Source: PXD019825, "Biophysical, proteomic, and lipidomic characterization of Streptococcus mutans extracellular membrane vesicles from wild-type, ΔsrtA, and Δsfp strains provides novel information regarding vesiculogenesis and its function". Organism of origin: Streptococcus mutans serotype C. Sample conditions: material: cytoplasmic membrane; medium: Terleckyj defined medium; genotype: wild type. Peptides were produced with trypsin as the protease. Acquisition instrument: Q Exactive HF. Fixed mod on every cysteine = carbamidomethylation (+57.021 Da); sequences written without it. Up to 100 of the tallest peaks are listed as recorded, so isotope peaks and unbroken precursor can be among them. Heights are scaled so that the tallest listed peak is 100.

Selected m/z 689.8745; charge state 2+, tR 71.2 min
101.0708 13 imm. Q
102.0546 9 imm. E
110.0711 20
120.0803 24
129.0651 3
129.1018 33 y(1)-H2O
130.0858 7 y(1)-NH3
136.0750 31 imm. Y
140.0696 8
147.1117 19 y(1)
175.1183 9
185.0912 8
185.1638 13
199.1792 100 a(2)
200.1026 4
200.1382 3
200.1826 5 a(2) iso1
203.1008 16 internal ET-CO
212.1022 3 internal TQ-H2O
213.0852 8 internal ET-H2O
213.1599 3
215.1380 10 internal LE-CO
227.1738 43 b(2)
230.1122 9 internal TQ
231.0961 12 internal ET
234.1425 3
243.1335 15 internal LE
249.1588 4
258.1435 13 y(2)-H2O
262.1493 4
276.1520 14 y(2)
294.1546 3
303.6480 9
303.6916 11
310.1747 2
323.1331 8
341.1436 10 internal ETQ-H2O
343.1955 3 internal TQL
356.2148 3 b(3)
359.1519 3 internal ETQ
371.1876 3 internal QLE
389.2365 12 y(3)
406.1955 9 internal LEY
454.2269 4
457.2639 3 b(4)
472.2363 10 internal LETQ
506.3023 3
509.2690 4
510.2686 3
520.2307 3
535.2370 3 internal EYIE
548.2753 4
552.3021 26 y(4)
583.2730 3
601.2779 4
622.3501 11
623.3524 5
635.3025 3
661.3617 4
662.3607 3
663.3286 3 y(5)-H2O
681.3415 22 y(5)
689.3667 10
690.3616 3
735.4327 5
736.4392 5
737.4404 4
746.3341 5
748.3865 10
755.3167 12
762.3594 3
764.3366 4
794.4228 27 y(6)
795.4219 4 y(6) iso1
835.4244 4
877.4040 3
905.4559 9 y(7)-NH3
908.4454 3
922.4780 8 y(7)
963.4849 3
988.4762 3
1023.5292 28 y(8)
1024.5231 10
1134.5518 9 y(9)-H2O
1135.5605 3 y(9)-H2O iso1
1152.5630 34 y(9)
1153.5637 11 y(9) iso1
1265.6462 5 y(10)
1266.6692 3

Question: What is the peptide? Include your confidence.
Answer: LLETQLEYIEK
Certainty: 0.99

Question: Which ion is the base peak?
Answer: Ion a(2) is the peak at m/z 199.1792: the first 2 residues (LL), charge 1+, minus CO.

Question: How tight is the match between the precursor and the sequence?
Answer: Referenced to the computed m/z of 689.8769, the error is -3.4 ppm.